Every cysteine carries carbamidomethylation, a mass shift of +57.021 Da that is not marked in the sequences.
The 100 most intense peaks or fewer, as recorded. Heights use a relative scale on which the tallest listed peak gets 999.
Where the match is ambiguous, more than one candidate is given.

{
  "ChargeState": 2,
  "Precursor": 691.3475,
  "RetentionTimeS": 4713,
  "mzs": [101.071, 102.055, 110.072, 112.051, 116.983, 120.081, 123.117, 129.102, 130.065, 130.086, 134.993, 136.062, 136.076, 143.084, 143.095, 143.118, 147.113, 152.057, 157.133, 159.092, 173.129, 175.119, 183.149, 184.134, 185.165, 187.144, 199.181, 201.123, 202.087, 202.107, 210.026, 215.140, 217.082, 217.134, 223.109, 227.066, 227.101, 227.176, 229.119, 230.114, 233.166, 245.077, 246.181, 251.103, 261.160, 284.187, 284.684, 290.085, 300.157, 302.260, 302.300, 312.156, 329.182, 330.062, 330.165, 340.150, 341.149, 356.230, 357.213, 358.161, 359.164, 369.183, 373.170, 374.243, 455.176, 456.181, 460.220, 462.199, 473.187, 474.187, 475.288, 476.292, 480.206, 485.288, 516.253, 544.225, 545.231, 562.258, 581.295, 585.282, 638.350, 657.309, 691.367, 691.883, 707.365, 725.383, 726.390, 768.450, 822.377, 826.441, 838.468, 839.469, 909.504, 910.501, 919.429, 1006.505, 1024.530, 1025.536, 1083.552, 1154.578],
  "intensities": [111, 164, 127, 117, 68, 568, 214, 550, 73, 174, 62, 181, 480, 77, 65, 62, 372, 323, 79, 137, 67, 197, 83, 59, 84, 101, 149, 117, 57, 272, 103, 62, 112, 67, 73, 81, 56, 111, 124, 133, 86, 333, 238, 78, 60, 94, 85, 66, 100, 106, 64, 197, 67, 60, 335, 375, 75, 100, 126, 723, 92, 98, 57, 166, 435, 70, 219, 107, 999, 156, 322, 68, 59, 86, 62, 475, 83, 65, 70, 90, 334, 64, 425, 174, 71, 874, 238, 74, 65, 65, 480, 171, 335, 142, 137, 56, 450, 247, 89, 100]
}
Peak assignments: y1 +K at 147.113, y2 +V at 246.181, y3 +Q at 374.243, y4 +T at 475.288, y5 +Y at 638.350, y6 +S at 725.383, y7 +L at 838.468, y8 +A at 909.504, y9 +D at 1024.530, b2 +[+27.9949]-DT at 245.077, b3 +L at 358.161, b4 +D at 473.187, b5 +A at 544.225, b6 +L at 657.309, y1-H2O at 129.102, y1-NH3 at 130.086, y3-H2O at 356.230, y3-NH3 at 357.213, y6-H2O at 707.365, b2-H2O at 227.066, b3-H2O at 340.150, b4-H2O at 455.176, a2 at 217.082, a3 at 330.165, int(LS-CO) at 173.129, int(TL-CO) at 187.144, int(LS) at 201.123, int(TL) at 215.140, int(SY-CO) at 223.109, int(LD) at 229.119, int(TQ) at 230.114, int(SY) at 251.103, int(LDA) at 300.157, int(TQV) at 329.182, int(SYTQ) at 480.206, imm. Q at 101.071, imm. Y at 136.076, b3 iso1 at 359.164, b4-H2O iso1 at 456.181, b4 iso1 at 474.187, y4 iso1 at 476.292, b5 iso1 at 545.231, y6 iso1 at 726.390, y7 iso1 at 839.469, y8 iso1 at 910.501, y9 iso1 at 1025.536
Rank 1: [+27.9949]-DTLDALSYTQVK (90%)
Monoisotopic mass: 1380.6773 Da
Error: +2.3 ppm
Bonds covered: 10 of 11
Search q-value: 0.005
Organism: Ectocarpus siliculosus
Residues whose order the peaks leave open: D1-T2

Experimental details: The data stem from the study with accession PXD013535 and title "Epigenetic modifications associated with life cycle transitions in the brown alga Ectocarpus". Taxon: Ectocarpus siliculosus. Proteolysis: trypsin. The measurements used Q Exactive HF-X as the mass spectrometer and HCD for fragmentation.